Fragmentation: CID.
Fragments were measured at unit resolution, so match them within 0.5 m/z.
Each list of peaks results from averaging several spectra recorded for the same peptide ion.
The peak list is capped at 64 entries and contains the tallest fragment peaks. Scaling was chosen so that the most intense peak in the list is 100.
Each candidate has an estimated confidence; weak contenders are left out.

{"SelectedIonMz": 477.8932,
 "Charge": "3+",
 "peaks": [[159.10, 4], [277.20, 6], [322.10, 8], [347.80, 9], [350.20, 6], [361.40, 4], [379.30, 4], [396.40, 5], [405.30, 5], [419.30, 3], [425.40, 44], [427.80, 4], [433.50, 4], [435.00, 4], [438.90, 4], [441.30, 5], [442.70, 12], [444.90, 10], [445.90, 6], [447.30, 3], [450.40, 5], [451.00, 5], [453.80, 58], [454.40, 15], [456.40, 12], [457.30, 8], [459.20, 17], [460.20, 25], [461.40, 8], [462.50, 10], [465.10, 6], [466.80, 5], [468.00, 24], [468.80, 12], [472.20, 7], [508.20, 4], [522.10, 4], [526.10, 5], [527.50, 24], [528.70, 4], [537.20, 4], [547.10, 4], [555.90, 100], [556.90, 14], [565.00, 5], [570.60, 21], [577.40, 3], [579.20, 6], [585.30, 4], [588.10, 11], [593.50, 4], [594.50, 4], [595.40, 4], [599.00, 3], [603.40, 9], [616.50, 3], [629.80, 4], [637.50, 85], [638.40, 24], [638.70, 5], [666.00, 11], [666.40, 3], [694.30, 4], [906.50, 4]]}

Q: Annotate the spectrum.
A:
- b2, 159.10
- b3, 322.10
- y6 2+, 347.80
- y3, 350.20
- b4, 379.30
- y7 2+, 405.30
- y11 3+, 425.40
- y8 2+, 453.80
- b5-H2O, 508.20
- b5, 526.10
- y9 2+, 527.50
- y10 2+, 555.90
- y11 2+, 637.50
- y12 2+, 666.00
- y6, 694.30
- y8, 906.50

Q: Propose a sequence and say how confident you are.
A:
#1 TGYGFPDTSRPPH 99%

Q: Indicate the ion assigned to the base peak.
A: The ion observed at m/z 555.90 is y10 2+. It represents the last 10 residues (GFPDTSRPPH), charge 2+.

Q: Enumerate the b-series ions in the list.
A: b2, b3, b4 and b5.

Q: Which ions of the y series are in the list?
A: y3, y6, y7, y8, y9, y10, y11 and y12.

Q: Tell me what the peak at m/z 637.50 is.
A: The annotation at m/z 637.50 is y11 2+, which stands for the last 11 residues (YGFPDTSRPPH), charge 2+.